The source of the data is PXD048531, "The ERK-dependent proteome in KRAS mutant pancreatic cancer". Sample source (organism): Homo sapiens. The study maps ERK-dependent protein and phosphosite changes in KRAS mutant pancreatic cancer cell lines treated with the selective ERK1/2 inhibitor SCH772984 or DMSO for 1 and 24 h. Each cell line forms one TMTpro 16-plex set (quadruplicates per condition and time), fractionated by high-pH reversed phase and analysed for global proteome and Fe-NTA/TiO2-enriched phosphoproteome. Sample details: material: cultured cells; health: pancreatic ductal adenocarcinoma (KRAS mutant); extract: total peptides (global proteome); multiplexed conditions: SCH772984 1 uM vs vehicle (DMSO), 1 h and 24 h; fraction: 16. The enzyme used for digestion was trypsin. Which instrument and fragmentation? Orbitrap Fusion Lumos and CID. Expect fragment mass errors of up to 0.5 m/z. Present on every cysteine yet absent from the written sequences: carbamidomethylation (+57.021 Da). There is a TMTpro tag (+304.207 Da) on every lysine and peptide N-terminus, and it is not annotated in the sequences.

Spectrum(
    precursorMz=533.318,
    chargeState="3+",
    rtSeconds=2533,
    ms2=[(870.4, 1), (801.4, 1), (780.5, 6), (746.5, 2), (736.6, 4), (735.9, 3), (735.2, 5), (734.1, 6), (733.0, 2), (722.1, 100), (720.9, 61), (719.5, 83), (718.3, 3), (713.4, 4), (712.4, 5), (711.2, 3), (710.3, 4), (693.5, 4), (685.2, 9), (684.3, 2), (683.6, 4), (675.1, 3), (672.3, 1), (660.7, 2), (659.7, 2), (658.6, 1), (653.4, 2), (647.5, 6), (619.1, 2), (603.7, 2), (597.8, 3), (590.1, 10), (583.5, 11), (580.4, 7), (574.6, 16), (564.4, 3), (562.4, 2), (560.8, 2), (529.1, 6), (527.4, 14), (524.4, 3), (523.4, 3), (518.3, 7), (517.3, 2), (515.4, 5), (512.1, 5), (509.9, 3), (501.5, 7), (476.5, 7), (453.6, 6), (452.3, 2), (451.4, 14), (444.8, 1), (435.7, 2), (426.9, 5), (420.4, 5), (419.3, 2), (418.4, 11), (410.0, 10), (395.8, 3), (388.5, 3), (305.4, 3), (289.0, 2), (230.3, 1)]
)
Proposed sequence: DRIESLEK (very high)
Modified residues: only the fixed ones | Theoretical neutral mass: 1596.9332 Da | Backbone bonds with an ion: 5 of 7 | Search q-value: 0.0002 | Protein match: Cell division cycle 5-like protein (CDC5L, Q99459) | Position in protein: 687-694 | Measured neutral mass: 1596.932 Da
Explained peaks:
mz,ion
451.4,y1
580.4,y2
693.5,y3
780.5,y4
590.1,y7^2
420.4,b1
410.0,b4^2
509.9,b6^2
574.6,b7^2
527.4,p-H2O^3
452.3,y1 iso1